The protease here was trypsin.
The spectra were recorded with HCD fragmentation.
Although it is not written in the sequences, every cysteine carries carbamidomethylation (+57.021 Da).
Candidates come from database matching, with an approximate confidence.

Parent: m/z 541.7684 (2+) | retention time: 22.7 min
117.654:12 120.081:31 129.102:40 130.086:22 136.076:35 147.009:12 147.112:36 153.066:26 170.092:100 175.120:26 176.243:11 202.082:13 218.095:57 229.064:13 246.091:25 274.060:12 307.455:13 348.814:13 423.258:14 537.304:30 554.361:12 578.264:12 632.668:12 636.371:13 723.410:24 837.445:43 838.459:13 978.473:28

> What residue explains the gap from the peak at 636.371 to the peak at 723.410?
The residue mass of serine (S) is 87.032, which matches the gap of 87.039.

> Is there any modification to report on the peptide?
Negative.

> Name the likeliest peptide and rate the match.
NMNSVNYIK [secure, 99%]

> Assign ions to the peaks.
y1-H2O	129.102
y1-NH3	130.086
imm Y	136.076
y1	147.112
internal NS	202.082
a2	218.095
b2-NH3	229.064
b2	246.091
y3	423.258
y4	537.304
y5	636.371
y6	723.410
y7	837.445
y7 13C	838.459

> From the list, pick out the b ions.
b2.

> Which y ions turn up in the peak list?
y1, y3, y4, y5, y6 and y7.